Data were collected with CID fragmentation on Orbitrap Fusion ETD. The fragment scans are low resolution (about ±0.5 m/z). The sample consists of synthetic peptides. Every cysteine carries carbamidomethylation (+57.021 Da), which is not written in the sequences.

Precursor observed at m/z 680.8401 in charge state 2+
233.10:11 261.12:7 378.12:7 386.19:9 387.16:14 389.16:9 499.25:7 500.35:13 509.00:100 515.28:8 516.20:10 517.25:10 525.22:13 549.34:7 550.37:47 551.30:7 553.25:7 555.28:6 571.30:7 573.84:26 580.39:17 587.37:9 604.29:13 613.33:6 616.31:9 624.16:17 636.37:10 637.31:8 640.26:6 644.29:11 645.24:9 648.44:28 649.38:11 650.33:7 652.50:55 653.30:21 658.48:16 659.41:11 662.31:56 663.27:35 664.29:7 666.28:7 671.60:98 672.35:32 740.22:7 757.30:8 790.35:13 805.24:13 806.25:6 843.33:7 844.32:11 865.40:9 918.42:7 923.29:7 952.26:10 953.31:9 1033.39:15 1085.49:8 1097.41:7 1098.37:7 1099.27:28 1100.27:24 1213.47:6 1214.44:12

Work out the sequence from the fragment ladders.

Precursor neutral mass is 1359.666 Da (m/z 680.8401, charge state 2+).

Starting from water plus a proton (19.018), the y series reads from the C-terminus:
y? 389.16: +370.14 = an unread stretch
y? 517.25: +128.09 = K/Q
y? 604.29: +87.04 = S
y? 790.35: +186.06 = W
y? 918.42: +128.07 = K/Q
y? 1033.39: +114.97 = D
From: last y ion; to: whole peptide (MH+); difference: 327.28 = an unread stretch

From a start of one proton (1.007), the b ions read from the N-terminal end:
b? 571.30: +570.29 = an unread stretch
b? 757.30: +186.00 = W
b? 844.32: +87.02 = S
b? 1085.49: +241.17 = a gap that may be K/Q + L/I (this step gives no order)
b? 1214.44: +128.95 = E
What is left from the last b ion to MH+ less water: 128.22 = K/Q

Joining the ladders at b 1085.49 and y 389.16: 112.97 = L/I

These singly charged ions give only part of the sequence: {327.28}D(K/Q)WS(K/Q)LE(K/Q). L stands for leucine or isoleucine, which have the same mass.

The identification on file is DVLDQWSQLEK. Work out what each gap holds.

DVL accounts for the 327.28 gap (calc. 327.179).
Its calculated mass is 1359.667 Da, and the precursor gives 1359.666.

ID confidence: 99%
Labelled peaks:
389.16 → y3
499.25 → y4-H2O
517.25 → y4
553.25 → b5-H2O
571.30 → b5
573.84 → y9++
604.29 → y5
671.60 → parent-H2O++
740.22 → b6-NH3
757.30 → b6
790.35 → y6
844.32 → b7
918.42 → y7
1033.39 → y8
1085.49 → b9
1214.44 → b10